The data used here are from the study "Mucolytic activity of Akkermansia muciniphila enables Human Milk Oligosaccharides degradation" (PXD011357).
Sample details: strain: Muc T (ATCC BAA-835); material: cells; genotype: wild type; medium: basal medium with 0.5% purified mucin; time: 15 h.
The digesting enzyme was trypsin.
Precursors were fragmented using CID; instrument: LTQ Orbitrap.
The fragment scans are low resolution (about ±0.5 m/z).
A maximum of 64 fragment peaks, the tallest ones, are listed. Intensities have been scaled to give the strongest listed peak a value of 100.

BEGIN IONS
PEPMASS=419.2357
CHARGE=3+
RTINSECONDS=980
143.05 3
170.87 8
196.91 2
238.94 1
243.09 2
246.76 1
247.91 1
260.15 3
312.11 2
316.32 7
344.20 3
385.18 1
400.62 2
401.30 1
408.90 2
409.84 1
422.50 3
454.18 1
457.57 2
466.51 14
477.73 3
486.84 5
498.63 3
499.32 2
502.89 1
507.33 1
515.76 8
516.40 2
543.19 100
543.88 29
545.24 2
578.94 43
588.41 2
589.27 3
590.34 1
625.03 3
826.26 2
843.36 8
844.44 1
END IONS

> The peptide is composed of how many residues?
Residue count: 11.

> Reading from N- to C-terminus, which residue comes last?
Lysine, symbol K.

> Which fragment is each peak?
| m/z | ion |
|---|---|
| 260.15 | y2 +LK |
| 316.32 | y5²⁺ +NKE |
| 843.36 | y7 +PD |
| 422.50 | y7²⁺ |
| 486.84 | y8²⁺ +E |
| 543.19 | y9²⁺ +L |
| 578.94 | y10²⁺ +A |
| 170.87 | b2 +VA |
| 625.03 | b6 |
| 498.63 | b9²⁺ +NKE |
| 826.26 | y7-NH3 |
| 477.73 | y8-H2O²⁺ |
| 143.05 | a2 |
| 844.44 | y7 isotope |

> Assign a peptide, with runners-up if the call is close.
VALEPDNKELK (very strong, 99%)

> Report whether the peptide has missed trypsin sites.
The missed-cleavage count is 1, with no cut after K8.